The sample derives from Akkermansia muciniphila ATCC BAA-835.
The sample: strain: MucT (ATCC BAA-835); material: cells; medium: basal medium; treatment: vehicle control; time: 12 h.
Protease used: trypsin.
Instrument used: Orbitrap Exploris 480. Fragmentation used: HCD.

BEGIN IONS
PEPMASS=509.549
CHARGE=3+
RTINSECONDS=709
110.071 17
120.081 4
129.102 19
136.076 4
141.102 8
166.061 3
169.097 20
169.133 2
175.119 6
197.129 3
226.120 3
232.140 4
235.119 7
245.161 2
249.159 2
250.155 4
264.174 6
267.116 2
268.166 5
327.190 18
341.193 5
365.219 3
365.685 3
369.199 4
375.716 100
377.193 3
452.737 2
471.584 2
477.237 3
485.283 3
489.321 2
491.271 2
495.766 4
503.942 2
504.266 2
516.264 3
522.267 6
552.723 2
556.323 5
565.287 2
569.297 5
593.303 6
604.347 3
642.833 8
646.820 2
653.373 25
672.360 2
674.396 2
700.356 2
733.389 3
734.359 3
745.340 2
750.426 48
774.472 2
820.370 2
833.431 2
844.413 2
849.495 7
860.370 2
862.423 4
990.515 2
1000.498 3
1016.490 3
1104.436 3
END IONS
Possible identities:
1. KYMDEDNDFHGR (fairly confident, 90%)
PTMs: none
Matched intensity: 13%
Backbone bonds with an ion: 7 of 11
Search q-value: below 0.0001
From protein: Helicase domain protein (Amuc_1519, B2ULF3)
Residues: 550-561
Precursor neutral mass: 1525.625 Da
Peak annotations: 175.119 -> y1+ | 232.140 -> y2+ | 369.199 -> y3+ | 516.264 -> y4+ | 745.340 -> y6+ | 860.370 -> y7+ | 1104.436 -> y9+ | 552.723 -> y9++ | 264.174 -> a2+ | 110.071 -> imm. H | 120.081 -> imm. F | 136.076 -> imm. Y
Probably mixed in: APVPPAAAPAR/2 at m/z 509.30, with 169.097 -> b2+ | 268.166 -> b3+ | 365.219 -> b4+ | 485.283 -> y5+ | 556.323 -> y6+ | 604.347 -> b7+ | 653.373 -> y7+ | 750.426 -> y8+ | 849.495 -> y9+